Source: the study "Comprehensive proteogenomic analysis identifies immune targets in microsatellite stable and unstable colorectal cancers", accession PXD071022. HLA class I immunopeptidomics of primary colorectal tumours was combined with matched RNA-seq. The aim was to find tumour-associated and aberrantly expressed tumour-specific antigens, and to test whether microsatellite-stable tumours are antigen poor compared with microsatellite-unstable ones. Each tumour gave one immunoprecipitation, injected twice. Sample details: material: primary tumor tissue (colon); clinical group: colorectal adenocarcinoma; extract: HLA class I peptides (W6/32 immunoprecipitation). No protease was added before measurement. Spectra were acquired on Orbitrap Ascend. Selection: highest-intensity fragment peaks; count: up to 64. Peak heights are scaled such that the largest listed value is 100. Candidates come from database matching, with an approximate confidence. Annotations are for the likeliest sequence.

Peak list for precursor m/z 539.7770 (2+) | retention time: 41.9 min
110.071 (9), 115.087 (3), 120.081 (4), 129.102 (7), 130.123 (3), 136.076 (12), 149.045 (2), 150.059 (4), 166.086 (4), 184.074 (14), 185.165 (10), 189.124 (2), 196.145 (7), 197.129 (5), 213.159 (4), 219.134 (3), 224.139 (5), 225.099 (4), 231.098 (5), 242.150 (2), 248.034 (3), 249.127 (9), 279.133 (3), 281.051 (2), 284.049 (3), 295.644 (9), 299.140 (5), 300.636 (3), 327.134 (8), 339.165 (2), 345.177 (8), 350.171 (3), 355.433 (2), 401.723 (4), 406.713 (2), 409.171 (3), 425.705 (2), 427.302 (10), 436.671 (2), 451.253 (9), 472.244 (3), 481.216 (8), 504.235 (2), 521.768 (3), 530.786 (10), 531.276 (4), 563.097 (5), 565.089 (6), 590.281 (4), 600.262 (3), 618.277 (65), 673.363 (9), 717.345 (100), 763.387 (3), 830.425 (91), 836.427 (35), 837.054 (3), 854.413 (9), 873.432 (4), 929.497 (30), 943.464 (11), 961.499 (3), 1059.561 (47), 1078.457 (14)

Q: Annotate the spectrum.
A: 150.059: y1; 249.127: y2; 225.099: b2; 481.216: b4; 618.277: b5; 717.345: b6; 830.425: b7; 929.497: b8; 600.262: b5-18; 300.636: b5-18(2+); 350.171: b6-18(2+); 406.713: b7-18(2+); 590.281: a5; 185.165: int(VL-28); 213.159: int(VL); 110.071: imm(H)

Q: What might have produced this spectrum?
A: {"HSQQHVLVM": "near certain, 99%"}

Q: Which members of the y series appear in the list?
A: y1 and y2.

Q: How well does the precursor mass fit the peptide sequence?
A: We calculate m/z 539.7768, so the error is +0.5 ppm.

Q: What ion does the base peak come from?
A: m/z 717.345: b6, the first 6 residues (HSQQHV), charge 1+.